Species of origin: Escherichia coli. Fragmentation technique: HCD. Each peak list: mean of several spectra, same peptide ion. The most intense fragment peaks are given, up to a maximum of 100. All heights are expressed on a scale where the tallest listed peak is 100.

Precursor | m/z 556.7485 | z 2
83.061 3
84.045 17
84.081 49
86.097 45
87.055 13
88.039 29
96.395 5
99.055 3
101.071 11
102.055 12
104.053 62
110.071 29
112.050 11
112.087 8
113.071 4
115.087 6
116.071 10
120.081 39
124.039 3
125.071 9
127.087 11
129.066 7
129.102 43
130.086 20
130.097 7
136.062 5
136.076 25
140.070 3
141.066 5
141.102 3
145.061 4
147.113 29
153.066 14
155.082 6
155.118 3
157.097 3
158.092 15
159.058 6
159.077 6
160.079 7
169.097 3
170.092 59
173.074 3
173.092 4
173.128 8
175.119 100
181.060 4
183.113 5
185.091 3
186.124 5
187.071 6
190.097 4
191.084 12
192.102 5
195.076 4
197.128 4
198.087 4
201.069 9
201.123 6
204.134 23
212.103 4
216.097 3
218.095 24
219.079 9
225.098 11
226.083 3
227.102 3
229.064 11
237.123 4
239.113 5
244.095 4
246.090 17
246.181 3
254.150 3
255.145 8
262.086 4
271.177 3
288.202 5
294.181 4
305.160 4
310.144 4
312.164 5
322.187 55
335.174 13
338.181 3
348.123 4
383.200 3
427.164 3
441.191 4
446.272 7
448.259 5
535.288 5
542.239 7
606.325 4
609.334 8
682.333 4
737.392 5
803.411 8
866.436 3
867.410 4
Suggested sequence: NMGGM(+15.99)ASLMGK
Estimated confidence: 98%
Could also be: -
Cleavages seen: 7 of 10 | Source protein: Signal recognition particle protein (ffh, P0AGD7) | Protein positions: 343-353 | Order not shown by the fragments: N1-M2, G3-M5
Annotation:
m/z 84.08: K-NH3 immonium
m/z 86.10: L/I immonium
m/z 87.06: a1
m/z 104.05: M immonium
m/z 129.10: y1-H2O
m/z 130.09: y1-NH3
m/z 147.11: y1
m/z 186.12: y2-H2O
m/z 204.13: y2
m/z 218.10: a2
m/z 229.06: b2-NH3
m/z 246.09: b2
m/z 262.09: internal GGM(+15.99)
m/z 335.17: y3
m/z 448.26: y4
m/z 535.29: y5
m/z 606.33: y6
m/z 803.41: y9-CH4SO
m/z 867.41: y9